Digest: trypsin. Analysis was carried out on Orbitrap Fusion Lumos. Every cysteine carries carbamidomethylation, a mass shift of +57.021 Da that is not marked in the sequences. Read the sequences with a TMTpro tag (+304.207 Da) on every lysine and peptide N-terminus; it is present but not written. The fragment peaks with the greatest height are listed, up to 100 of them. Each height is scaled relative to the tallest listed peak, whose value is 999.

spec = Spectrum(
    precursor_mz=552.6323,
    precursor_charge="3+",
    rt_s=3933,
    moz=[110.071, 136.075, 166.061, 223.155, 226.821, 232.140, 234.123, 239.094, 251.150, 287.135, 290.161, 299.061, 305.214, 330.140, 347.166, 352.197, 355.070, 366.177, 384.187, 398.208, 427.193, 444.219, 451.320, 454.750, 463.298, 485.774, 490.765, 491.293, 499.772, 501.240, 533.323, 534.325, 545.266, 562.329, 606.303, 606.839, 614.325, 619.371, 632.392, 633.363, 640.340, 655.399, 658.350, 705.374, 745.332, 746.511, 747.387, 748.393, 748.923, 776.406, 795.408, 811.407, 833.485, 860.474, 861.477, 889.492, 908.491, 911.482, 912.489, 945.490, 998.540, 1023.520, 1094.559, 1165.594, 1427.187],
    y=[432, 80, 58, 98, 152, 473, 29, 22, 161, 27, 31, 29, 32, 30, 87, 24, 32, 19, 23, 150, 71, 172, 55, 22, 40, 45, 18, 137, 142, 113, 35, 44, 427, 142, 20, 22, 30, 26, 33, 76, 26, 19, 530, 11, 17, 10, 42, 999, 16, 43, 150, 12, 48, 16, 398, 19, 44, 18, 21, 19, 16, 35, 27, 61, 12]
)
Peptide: WAADIHITPDGR
Certainty: confident, 99%
Modified residues: only the fixed ones
Elemental formula: C68[13C]7H115N19[15N]2O21
Theoretical neutral mass: 1654.8752 Da
Bond coverage: 10 of 11
Observed mass: 1654.875 Da
Order not shown by the fragments: G11-R12
Identified fragments:
232.140 y2
347.166 y3
444.219 y4
545.266 y5
658.350 y6
795.408 y7
398.208 y7(2+)
908.491 y8
454.750 y8(2+)
1023.520 y9
1094.559 y10
1165.594 y11
491.293 b1
562.329 b2
633.363 b3
748.393 b4
861.477 b5
998.540 b6
499.772 b6(2+)
606.839 b8(2+)
330.140 y3-NH3
427.193 y4-NH3
640.340 y6-H2O
490.765 b6-H2O(2+)
463.298 a1
833.485 a5
223.155 int. IH-CO
251.150 int. IH
352.197 int. HIT
366.177 int. DIH
110.071 imm(H)
305.214 tag ion
Likely also present: DADVALLVGARPR (3+, m/z 553.00): b3 606.303, y6 655.399, b4 705.374, b5 776.406, b6 889.492